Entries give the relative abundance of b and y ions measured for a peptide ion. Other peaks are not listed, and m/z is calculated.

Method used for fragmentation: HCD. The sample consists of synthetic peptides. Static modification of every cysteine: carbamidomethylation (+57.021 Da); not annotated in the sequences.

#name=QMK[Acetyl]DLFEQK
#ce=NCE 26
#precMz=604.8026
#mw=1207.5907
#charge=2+
(147.113 24%) [y1]
(260.106 16%) [b2]
(275.171 38%) [y2]
(404.214 34%) [y3]
(430.212 9%) [b3]
(475.253 38%) [y7²⁺]
(540.773 12%) [y8²⁺]
(545.239 3%) [b4]
(551.282 70%) [y4]
(658.323 4%) [b5]
(664.366 46%) [y5]
(779.393 100%) [y6]
(805.391 3%) [b6]
(934.434 4%) [b7]
(949.499 59%) [y7]
(1062.492 3%) [b8]
(1080.539 9%) [y8]

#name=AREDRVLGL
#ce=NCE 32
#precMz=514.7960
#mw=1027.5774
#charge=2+
(132.102 81%) [y1]
(189.123 100%) [y2]
(228.146 19%) [b2]
(302.207 19%) [y3]
(314.662 62%) [b5²⁺]
(357.188 19%) [b3]
(420.738 25%) [b7²⁺]
(449.249 44%) [b8²⁺]
(472.215 75%) [b4]
(479.277 12%) [y8²⁺]
(557.377 56%) [y5]
(672.404 31%) [y6]
(801.446 100%) [y7]

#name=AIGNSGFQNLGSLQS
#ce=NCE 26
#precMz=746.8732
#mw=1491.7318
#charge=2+
(106.050 5%) [y1]
(185.128 24%) [b2]
(234.108 100%) [y2]
(242.150 61%) [b3]
(347.193 23%) [y3]
(356.193 16%) [b4]
(434.225 7%) [y4]
(443.225 12%) [b5]
(491.246 19%) [y5]
(500.246 4%) [b6]
(604.330 17%) [y6]
(647.315 15%) [b7]
(775.373 20%) [b8]
(846.432 7%) [y8]
(889.416 26%) [b9]
(1002.500 37%) [b10]
(1050.521 2%) [y10]
(1059.522 13%) [b11]
(1137.553 3%) [y11]
(1146.554 35%) [b12]
(1259.638 19%) [b13]
(1308.618 3%) [y13]

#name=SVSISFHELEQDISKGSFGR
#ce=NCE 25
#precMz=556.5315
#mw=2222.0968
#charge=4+
(187.108 12%) [b2]
(523.262 1%) [y5]
(534.934 1%) [y14³⁺]
(583.957 1%) [y15³⁺]
(612.967 12%) [y16³⁺]
(650.662 6%) [y17³⁺]
(668.846 1%) [y12²⁺]
(679.673 100%) [y18³⁺]
(733.368 1%) [y13²⁺]
(738.389 1%) [y7]
(801.897 3%) [y14²⁺]
(918.947 3%) [y16²⁺]

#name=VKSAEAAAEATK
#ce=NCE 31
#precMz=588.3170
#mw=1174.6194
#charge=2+
(228.171 21%) [b2]
(248.160 7%) [y2]
(315.203 5%) [b3]
(319.198 8%) [y3]
(386.240 3%) [b4]
(515.282 4%) [b5]
(519.277 5%) [y5]
(538.783 3%) [y11²⁺]
(590.314 11%) [y6]
(657.357 4%) [b7]
(661.352 15%) [y7]
(728.394 6%) [b8]
(790.394 10%) [y8]
(857.436 9%) [b9]
(861.431 11%) [y9]
(928.473 8%) [b10]
(948.463 100%) [y10]
(1029.521 9%) [b11]

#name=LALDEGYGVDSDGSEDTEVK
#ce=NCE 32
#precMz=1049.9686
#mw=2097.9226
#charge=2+
(147.113 16%) [y1]
(185.128 67%) [b2]
(246.181 28%) [y2]
(298.213 8%) [b3]
(375.224 9%) [y3]
(413.239 22%) [b4]
(476.271 38%) [y4]
(542.282 5%) [b5]
(591.298 27%) [y5]
(599.304 6%) [b6]
(720.341 15%) [y6]
(762.367 6%) [b7]
(807.373 12%) [y7]
(819.388 6%) [b8]
(864.395 68%) [y8]
(918.457 4%) [b9]
(979.421 21%) [y9]
(1066.453 51%) [y10]
(1181.480 91%) [y11]
(1280.549 23%) [y12]
(1337.570 100%) [y13]
(1500.634 25%) [y14]
(1557.655 38%) [y15]
(1686.698 9%) [y16]
(1801.725 10%) [y17]

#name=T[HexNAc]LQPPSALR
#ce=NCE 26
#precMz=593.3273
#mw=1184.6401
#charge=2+
(175.119 1%) [y1]
(272.166 11%) [y5²⁺]
(320.692 14%) [y6²⁺]
(359.240 1%) [y3]
(384.722 14%) [y7²⁺]
(543.325 6%) [y5]
(546.277 1%) [b3]
(640.378 100%) [y6]
(768.436 22%) [y7]

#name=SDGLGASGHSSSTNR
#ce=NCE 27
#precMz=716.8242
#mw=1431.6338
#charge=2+
(260.088 31%) [b3]
(373.172 8%) [b4]
(466.713 8%) [y9²⁺]
(477.242 8%) [y4]
(502.231 8%) [y10²⁺]
(530.742 46%) [y11²⁺]
(564.274 15%) [y5]
(587.284 15%) [y12²⁺]
(615.795 100%) [y13²⁺]
(651.306 38%) [y6]
(782.343 8%) [b9]
(788.365 15%) [y7]
(845.386 31%) [y8]
(932.418 54%) [y9]
(1003.455 8%) [y10]
(1060.477 38%) [y11]

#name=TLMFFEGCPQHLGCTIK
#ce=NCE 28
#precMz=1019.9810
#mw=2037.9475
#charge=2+
(147.113 4%) [y1]
(215.139 43%) [b2]
(260.197 9%) [y2]
(346.180 36%) [b3]
(361.245 4%) [y3]
(493.248 18%) [b4]
(521.275 8%) [y4]
(578.297 40%) [y5]
(635.805 8%) [y11²⁺]
(640.316 4%) [b5]
(691.381 22%) [y6]
(700.326 13%) [y12²⁺]
(769.359 11%) [b6]
(773.861 35%) [y13²⁺]
(826.380 4%) [b7]
(828.440 24%) [y7]
(847.395 52%) [y14²⁺]
(890.386 4%) [b15²⁺]
(912.915 69%) [y15²⁺]
(956.498 3%) [y8]
(969.457 12%) [y16²⁺]
(986.411 10%) [b8]
(1053.551 100%) [y9]
(1213.582 19%) [y10]
(1270.603 72%) [y11]
(1348.581 10%) [b11]
(1399.646 39%) [y12]
(1461.665 9%) [b12]
(1546.714 25%) [y13]
(1693.782 7%) [y14]

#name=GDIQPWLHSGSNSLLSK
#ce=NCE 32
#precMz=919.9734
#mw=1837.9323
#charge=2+
(147.113 22%) [y1]
(173.056 3%) [b2]
(234.145 60%) [y2]
(286.140 48%) [b3]
(347.229 29%) [y3]
(414.198 13%) [b4]
(460.313 7%) [y4]
(511.251 6%) [b5]
(515.270 10%) [y10²⁺]
(517.756 1%) [b9²⁺]
(546.267 2%) [b10²⁺]
(547.345 5%) [y5]
(571.812 6%) [y11²⁺]
(646.805 1%) [b12²⁺]
(661.388 6%) [y6]
(664.852 6%) [y12²⁺]
(690.321 6%) [b13²⁺]
(697.330 15%) [b6]
(713.378 100%) [y13²⁺]
(746.863 2%) [b14²⁺]
(748.420 6%) [y7]
(777.407 2%) [y14²⁺]
(805.441 23%) [y8]
(810.414 14%) [b7]
(833.949 6%) [y15²⁺]
(892.473 56%) [y9]
(947.473 11%) [b8]
(1029.532 78%) [y10]
(1034.505 5%) [b9]
(1091.527 1%) [b10]
(1142.616 32%) [y11]
(1178.559 2%) [b11]
(1292.602 3%) [b12]
(1328.696 10%) [y12]
(1379.634 6%) [b13]
(1425.749 85%) [y13]
(1492.718 9%) [b14]
(1605.802 9%) [b15]
(1692.834 2%) [b16]

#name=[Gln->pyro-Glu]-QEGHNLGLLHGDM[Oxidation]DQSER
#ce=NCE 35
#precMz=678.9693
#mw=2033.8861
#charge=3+
(175.119 58%) [y1]
(241.082 7%) [b2]
(304.162 9%) [y2]
(331.648 2%) [b6²⁺]
(360.159 4%) [b7²⁺]
(391.194 16%) [y3]
(435.162 68%) [b4]
(519.252 73%) [y4]
(541.773 14%) [b10²⁺]
(545.715 60%) [y9²⁺]
(549.205 100%) [b5]
(602.257 7%) [y10²⁺]
(627.797 12%) [b12²⁺]
(634.279 34%) [y5]
(658.799 1%) [y11²⁺]
(662.289 44%) [b6]
(687.309 13%) [y12²⁺]
(701.314 6%) [b13²⁺]
(719.311 80%) [b7]
(743.851 6%) [y13²⁺]
(758.828 3%) [b14²⁺]
(781.315 10%) [y6]
(800.873 9%) [y14²⁺]
(832.395 70%) [b8]
(896.341 6%) [y7]
(945.479 29%) [b9]
(953.363 40%) [y8]
(1082.538 2%) [b10]
(1090.422 12%) [y9]
(1203.506 2%) [y10]

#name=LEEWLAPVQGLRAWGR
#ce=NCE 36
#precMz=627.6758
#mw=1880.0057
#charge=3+
(175.119 15%) [y1]
(243.134 53%) [b2]
(372.177 16%) [b3]
(408.235 2%) [y7²⁺]
(418.220 2%) [y3]
(472.265 3%) [y8²⁺]
(489.257 7%) [y4]
(570.325 90%) [y10²⁺]
(605.844 100%) [y11²⁺]
(662.386 88%) [y12²⁺]
(671.340 3%) [b5]
(755.425 49%) [y13²⁺]
(819.947 42%) [y14²⁺]
(884.468 13%) [y15²⁺]
(943.522 3%) [y8]
(1139.643 6%) [y10]